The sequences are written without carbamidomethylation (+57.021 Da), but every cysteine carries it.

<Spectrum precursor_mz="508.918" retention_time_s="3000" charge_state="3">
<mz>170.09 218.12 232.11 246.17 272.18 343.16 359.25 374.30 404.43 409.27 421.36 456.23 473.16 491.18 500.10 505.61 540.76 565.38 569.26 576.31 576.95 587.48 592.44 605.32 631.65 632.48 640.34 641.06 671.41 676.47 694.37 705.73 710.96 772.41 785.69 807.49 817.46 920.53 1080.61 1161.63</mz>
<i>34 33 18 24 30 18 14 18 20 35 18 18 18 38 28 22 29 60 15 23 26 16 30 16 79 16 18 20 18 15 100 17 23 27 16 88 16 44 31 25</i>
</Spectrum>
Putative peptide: NMQACILEGVHPR 0.99
Bonds covered: 10 of 12
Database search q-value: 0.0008
Source protein: Heat shock protein beta-3 (HSPB3, A0ABM5FU10)
Location: 49-61
Organism: Pogona vitticeps
Measured neutral mass: 1523.732 Da
Residues the ladder does not order: G9-V10, P12-R13
Identified fragments: a2 218.12, y6^3+ 232.11, b2 246.17, y2 272.18, b3 374.30, y7^2+ 404.43, y3 409.27, y9^2+ 540.76, y5 565.38, y10^2+ 576.31, b5 605.32, y11^2+ 640.34, y6 694.37, y12^2+ 705.73, y7 807.49, y8 920.53, y9 1080.61

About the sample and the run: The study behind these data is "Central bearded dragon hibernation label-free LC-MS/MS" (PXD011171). Organism(s): Pogona vitticeps. The protein sample was treated with trypsin for digestion. For these measurements the instrument was Orbitrap Fusion Lumos. The fragment scans are low resolution (about ±0.5 m/z).